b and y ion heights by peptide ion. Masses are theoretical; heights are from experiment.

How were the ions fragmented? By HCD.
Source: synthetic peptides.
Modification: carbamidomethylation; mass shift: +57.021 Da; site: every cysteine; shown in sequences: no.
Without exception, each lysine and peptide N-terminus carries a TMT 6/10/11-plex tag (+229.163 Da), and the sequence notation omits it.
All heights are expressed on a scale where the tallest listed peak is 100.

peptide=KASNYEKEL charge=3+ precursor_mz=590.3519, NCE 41
```
* (132.102, 15) <y1>
* (294.218, 63) <b1²⁺>
* (329.736, 36) <b2²⁺>
* (373.252, 50) <b3²⁺>
* (430.274, 100) <b4²⁺>
* (511.805, 55) <b5²⁺>
* (576.327, 81) <b6²⁺>
* (587.428, 44) <b1>
* (618.402, 81) <y3>
* (658.465, 14) <b2>
* (745.497, 10) <b3>
* (747.445, 47) <y4>
* (859.540, 35) <b4>
* (910.508, 33) <y5>
* (1022.604, 16) <b5>
* (1024.551, 19) <y6>
* (1111.583, 24) <y7>
* (1151.646, 24) <b6>
* (1182.620, 26) <y8>
```

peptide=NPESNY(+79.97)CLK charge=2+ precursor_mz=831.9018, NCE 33
```
* (344.213, 100) <b1>
* (376.276, 26) <y1>
* (441.266, 3) <b2>
* (489.360, 6) <y2>
* (570.308, 15) <b3>
* (649.390, 6) <y3>
* (657.341, 5) <b4>
* (660.299, 9) <y8²⁺>
* (771.383, 4) <b5>
* (892.420, 4) <y4>
* (1006.463, 3) <y5>
* (1014.413, 2) <b6>
* (1093.495, 10) <y6>
* (1174.444, 2) <b7>
* (1287.528, 3) <b8>
* (1319.590, 20) <y8>
```

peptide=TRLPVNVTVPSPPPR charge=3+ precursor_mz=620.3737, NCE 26
```
* (175.119, 4) <y1>
* (233.642, 7) <y4²⁺>
* (244.163, 2) <b2²⁺>
* (300.705, 1) <b3²⁺>
* (325.685, 32) <y6²⁺>
* (375.219, 3) <y7²⁺>
* (398.766, 2) <b5²⁺>
* (455.787, 7) <b6²⁺>
* (466.277, 12) <y4>
* (505.321, 14) <b7²⁺>
* (553.309, 5) <y5>
* (555.845, 40) <b8²⁺>
* (605.379, 100) <b9²⁺>
* (650.362, 100) <y6>
* (697.422, 29) <b11²⁺>
* (749.430, 9) <y7>
* (850.478, 13) <y8>
* (910.567, 2) <b6>
* (949.547, 2) <y9>
* (1009.636, 2) <b7>
* (1110.683, 3) <b8>
* (1209.752, 12) <b9>
```

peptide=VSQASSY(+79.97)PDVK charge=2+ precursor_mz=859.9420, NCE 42
```
* (329.239, 49) <b1>
* (376.276, 72) <y1>
* (416.271, 34) <b2>
* (475.344, 100) <y2>
* (544.329, 42) <b3>
* (590.371, 4) <y3>
* (615.366, 33) <b4>
* (687.424, 58) <y4>
* (702.398, 20) <b5>
* (789.430, 22) <b6>
* (930.453, 4) <y5>
* (1017.486, 3) <y6>
* (1032.460, 7) <b7>
* (1104.518, 5) <y7>
* (1244.540, 7) <b9>
```

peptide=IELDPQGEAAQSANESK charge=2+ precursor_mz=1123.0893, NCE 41
```
* (343.254, 57) <b1>
* (376.276, 22) <y1>
* (463.308, 30) <y2>
* (472.297, 98) <b2>
* (585.381, 21) <b3>
* (592.350, 10) <y3>
* (700.408, 100) <b4>
* (706.393, 11) <y4>
* (777.430, 8) <y5>
* (797.461, 2) <b5>
* (864.462, 10) <y6>
* (925.519, 3) <b6>
* (982.541, 3) <b7>
* (992.521, 3) <y7>
* (1063.558, 3) <y8>
* (1111.583, 4) <b8>
* (1134.595, 2) <y9>
* (1182.620, 2) <b9>
* (1320.659, 1) <y11>
```

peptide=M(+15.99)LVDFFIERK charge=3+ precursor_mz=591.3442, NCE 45
```
* (266.692, 32) <y2²⁺>
* (331.213, 4) <y3²⁺>
* (376.276, 89) <y1>
* (377.206, 8) <b1>
* (387.755, 6) <y4²⁺>
* (461.290, 9) <y5²⁺>
* (490.290, 11) <b2>
* (532.377, 10) <y2>
* (534.824, 100) <y6²⁺>
* (589.358, 4) <b3>
* (592.337, 9) <y7²⁺>
* (641.871, 14) <y8²⁺>
* (661.419, 7) <y3>
* (698.414, 14) <y9²⁺>
* (704.385, 22) <b4>
* (774.503, 9) <y4>
* (851.453, 9) <b5>
* (921.572, 13) <y5>
* (1068.640, 20) <y6>
* (1183.667, 22) <y7>
* (1282.736, 8) <y8>
* (1395.820, 20) <y9>
```

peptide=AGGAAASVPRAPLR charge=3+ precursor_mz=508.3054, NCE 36
```
* (175.119, 100) <y1>
* (301.207, 12) <b1>
* (355.227, 21) <y6²⁺>
* (385.256, 12) <y3>
* (404.761, 4) <y7²⁺>
* (415.250, 9) <b3>
* (448.277, 4) <y8²⁺>
* (456.293, 22) <y4>
* (483.796, 3) <y9²⁺>
* (486.287, 44) <b4>
* (519.314, 4) <y10²⁺>
* (534.312, 15) <b10²⁺>
* (554.833, 3) <y11²⁺>
* (557.324, 69) <b5>
* (569.830, 13) <b11²⁺>
* (583.344, 7) <y12²⁺>
* (611.854, 38) <y13²⁺>
* (618.357, 12) <b12²⁺>
* (628.362, 49) <b6>
* (674.899, 63) <b13²⁺>
* (709.447, 13) <y6>
* (715.394, 75) <b7>
* (814.462, 15) <b8>
* (895.547, 4) <y8>
* (966.584, 3) <y9>
* (1037.621, 3) <y10>
* (1165.680, 4) <y12>
```

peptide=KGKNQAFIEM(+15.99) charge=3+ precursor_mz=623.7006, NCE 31
```
* (166.053, 77) <y1>
* (294.218, 9) <b1²⁺>
* (295.096, 31) <y2>
* (408.180, 9) <y3>
* (501.357, 6) <b3²⁺>
* (555.248, 3) <y4>
* (558.379, 11) <b4²⁺>
* (587.428, 3) <b1>
* (622.408, 23) <b5²⁺>
* (657.927, 51) <b6²⁺>
* (731.461, 100) <b7²⁺>
* (788.003, 60) <b8²⁺>
* (852.524, 49) <b9²⁺>
```

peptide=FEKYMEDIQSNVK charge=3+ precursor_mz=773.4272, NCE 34
```
* (376.276, 47) <y1>
* (377.239, 7) <b1>
* (432.273, 6) <b3²⁺>
* (475.344, 13) <y2>
* (506.281, 10) <b2>
* (513.805, 11) <b4²⁺>
* (579.325, 9) <b5²⁺>
* (589.387, 11) <y3>
* (643.846, 13) <b6²⁺>
* (676.419, 26) <y4>
* (701.360, 100) <b7²⁺>
* (757.902, 12) <b8²⁺>
* (804.478, 13) <y5>
* (821.931, 13) <b9²⁺>
* (863.539, 4) <b3>
* (865.447, 5) <b10²⁺>
* (907.000, 2) <y11²⁺>
* (917.562, 12) <y6>
* (922.469, 7) <b11²⁺>
* (971.521, 5) <y12²⁺>
* (972.003, 3) <b12²⁺>
* (1026.602, 4) <b4>
* (1032.589, 6) <y7>
* (1157.643, 2) <b5>
* (1161.631, 3) <y8>
* (1286.686, 3) <b6>
* (1292.672, 3) <y9>
* (1401.712, 12) <b7>
* (1455.735, 4) <y10>
* (1514.797, 2) <b8>
* (1642.855, 2) <b9>
```

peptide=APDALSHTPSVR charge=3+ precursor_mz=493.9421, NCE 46
```
* (175.119, 26) <y1>
* (229.640, 1) <y4²⁺>
* (274.187, 4) <y2>
* (301.207, 45) <b1>
* (361.219, 4) <y3>
* (458.272, 40) <y4>
* (513.287, 100) <b3>
* (559.320, 13) <y5>
* (584.324, 46) <b4>
* (696.379, 5) <y6>
* (697.408, 13) <b5>
* (783.411, 6) <y7>
* (784.440, 9) <b6>
```

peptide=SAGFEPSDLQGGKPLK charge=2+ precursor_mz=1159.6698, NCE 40
```
* (317.202, 46) <b1>
* (376.276, 69) <y1>
* (388.239, 31) <b2>
* (445.261, 59) <b3>
* (489.360, 8) <y2>
* (586.413, 100) <y3>
* (592.329, 57) <b4>
* (721.372, 72) <b5>
* (799.488, 13) <y11²⁺>
* (818.425, 9) <b6>
* (866.967, 5) <b13²⁺>
* (1000.692, 10) <y5>
* (1020.484, 53) <b8>
* (1057.713, 25) <y6>
* (1133.568, 7) <b9>
* (1185.772, 5) <y7>
* (1261.626, 9) <b10>
* (1298.856, 17) <y8>
* (1597.968, 11) <y11>
```

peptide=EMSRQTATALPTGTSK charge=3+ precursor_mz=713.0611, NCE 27
```
* (359.213, 5) <b1>
* (361.716, 1) <y5²⁺>
* (367.197, 6) <b4²⁺>
* (376.276, 12) <y1>
* (410.242, 32) <y6²⁺>
* (431.226, 2) <b5²⁺>
* (463.308, 16) <y2>
* (466.784, 4) <y7²⁺>
* (481.750, 3) <b6²⁺>
* (490.253, 2) <b2>
* (517.269, 5) <b7²⁺>
* (564.355, 10) <y3>
* (567.792, 25) <b8²⁺>
* (577.285, 2) <b3>
* (603.311, 78) <b9²⁺>
* (621.377, 36) <y4>
* (659.853, 72) <b10²⁺>
* (708.379, 6) <b11²⁺>
* (722.425, 31) <y5>
* (733.386, 3) <b4>
* (758.903, 6) <b12²⁺>
* (787.414, 4) <b13²⁺>
* (819.477, 100) <y6>
* (824.465, 3) <y14²⁺>
* (837.938, 3) <b14²⁺>
* (881.454, 2) <b15²⁺>
* (889.985, 5) <y15²⁺>
* (932.561, 7) <y7>
* (1003.599, 3) <y8>
* (1033.530, 2) <b7>
* (1104.646, 2) <y9>
* (1134.578, 4) <b8>
* (1175.683, 1) <y10>
* (1205.615, 14) <b9>
* (1276.731, 1) <y11>
* (1318.699, 20) <b10>
```